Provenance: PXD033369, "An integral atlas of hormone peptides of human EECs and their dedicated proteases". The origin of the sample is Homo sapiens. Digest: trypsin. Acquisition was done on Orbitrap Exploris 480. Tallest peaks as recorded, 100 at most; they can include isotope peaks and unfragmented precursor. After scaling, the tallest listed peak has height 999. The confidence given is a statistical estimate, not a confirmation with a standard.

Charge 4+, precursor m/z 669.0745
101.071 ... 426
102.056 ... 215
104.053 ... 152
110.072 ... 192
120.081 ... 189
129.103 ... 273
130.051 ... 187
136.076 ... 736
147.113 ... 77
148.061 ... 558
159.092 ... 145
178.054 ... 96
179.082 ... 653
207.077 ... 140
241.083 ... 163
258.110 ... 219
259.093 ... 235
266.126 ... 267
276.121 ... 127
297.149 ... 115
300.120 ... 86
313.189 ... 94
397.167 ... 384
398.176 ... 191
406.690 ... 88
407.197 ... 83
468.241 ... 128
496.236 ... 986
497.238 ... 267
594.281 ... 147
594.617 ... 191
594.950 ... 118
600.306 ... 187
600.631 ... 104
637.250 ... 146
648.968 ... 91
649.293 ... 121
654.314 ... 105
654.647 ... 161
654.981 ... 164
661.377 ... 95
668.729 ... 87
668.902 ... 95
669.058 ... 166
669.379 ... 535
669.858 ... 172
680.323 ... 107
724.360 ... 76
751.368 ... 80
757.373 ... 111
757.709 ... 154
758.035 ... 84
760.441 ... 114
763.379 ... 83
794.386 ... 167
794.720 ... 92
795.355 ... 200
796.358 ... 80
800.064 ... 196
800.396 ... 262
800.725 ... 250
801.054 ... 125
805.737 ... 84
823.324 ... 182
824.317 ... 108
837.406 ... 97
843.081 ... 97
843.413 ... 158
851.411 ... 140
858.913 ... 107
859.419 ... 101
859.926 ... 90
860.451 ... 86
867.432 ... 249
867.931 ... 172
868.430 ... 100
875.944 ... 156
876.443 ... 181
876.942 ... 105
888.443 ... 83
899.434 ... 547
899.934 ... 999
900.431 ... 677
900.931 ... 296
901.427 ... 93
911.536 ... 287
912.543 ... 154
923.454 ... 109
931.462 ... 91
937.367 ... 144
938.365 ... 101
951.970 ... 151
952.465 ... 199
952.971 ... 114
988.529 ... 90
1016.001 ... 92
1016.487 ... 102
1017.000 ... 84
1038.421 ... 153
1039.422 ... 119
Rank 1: AGHMVPSDQGDMALKMMRLVTQQE
Assignment confidence: 90%
PTMs: none
Chemical formula: C110H185N33O36S4
Theoretical neutral mass: 2672.2543 Da
Mass error: +5.5 ppm
Intensity explained: 38%
Backbone bonds with an ion: 10 of 23
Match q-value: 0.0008
Protein: Retinoid-inducible serine carboxypeptidase (SCPEP1, Q9HB40)
Location: 429-452
Residues whose order the peaks leave open: A1-H3, G10-T21
Identified fragments:
a(2): 101.071
E immonium: 102.056
M immonium: 104.053
H immonium: 110.072
y(1)-H2O: 130.051
y(1): 148.061
y(2)-H2O: 258.110
y(2)-NH3: 259.093
b(3): 266.126
y(2): 276.121
b(6)++: 297.149
int. PSD: 300.120
b(4): 397.167
b(8)++: 398.176
a(5): 468.241
b(5): 496.236
b(5) iso1: 497.238
b(7): 680.323
b(21)+++: 757.373
b(21)+++ iso1: 757.709
b(8): 795.355
b(8) iso1: 796.358
b(22)+++: 800.064
b(22)+++ iso1: 800.396
b(22)+++ iso2: 800.725
b(22)+++ iso3: 801.054
y(15)-NH3++: 867.432
y(15)-NH3++ iso1: 867.931
y(15)-NH3++ iso2: 868.430
y(15)++: 875.944
y(15)++ iso1: 876.443
y(15)++ iso2: 876.942
y(16)-NH3++: 931.462